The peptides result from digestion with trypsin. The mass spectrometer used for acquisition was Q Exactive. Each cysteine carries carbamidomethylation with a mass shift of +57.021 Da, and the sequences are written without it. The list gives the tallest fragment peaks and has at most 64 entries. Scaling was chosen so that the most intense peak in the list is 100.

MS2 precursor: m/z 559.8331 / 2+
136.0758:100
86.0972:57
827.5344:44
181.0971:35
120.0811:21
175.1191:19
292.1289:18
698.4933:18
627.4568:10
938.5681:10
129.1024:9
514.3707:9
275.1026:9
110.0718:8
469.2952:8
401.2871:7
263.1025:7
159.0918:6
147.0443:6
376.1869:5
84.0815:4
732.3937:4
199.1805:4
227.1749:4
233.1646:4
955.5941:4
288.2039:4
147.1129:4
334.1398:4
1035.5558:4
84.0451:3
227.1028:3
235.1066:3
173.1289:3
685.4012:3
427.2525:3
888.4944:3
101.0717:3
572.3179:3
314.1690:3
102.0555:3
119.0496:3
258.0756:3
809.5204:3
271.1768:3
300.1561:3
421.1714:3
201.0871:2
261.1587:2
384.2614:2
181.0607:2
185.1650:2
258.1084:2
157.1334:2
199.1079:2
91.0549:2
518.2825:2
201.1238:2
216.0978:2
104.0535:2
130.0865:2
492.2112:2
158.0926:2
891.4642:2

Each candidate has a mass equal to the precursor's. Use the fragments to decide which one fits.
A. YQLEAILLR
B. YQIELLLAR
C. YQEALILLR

C = YQEALILLR. Tally of matched b and y ions: 7 for A, 4 for B and 11 for C.

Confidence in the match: 0.99
Labelled peaks:
  136.0758 imm. Y
  86.0972 imm. L/I
  827.5344 y7
  175.1191 y1
  292.1289 b2
  698.4933 y6
  627.4568 y5
  938.5681 y8-NH3
  514.3707 y4
  275.1026 b2-NH3
  469.2952 y8-H2O++
  401.2871 y3
  199.1805 int LI-CO
  227.1749 int LI
  955.5941 y8
  288.2039 y2
  84.0451 imm. E-H2O
  427.2525 int EALI
  101.0717 imm. Q
  314.1690 int EAL
  102.0555 imm. E
  809.5204 y7-H2O
  271.1768 y2-NH3
  421.1714 b3
  201.0871 int EA
  384.2614 y3-NH3
  258.1084 int QE
  492.2112 b4
  158.0926 y1-NH3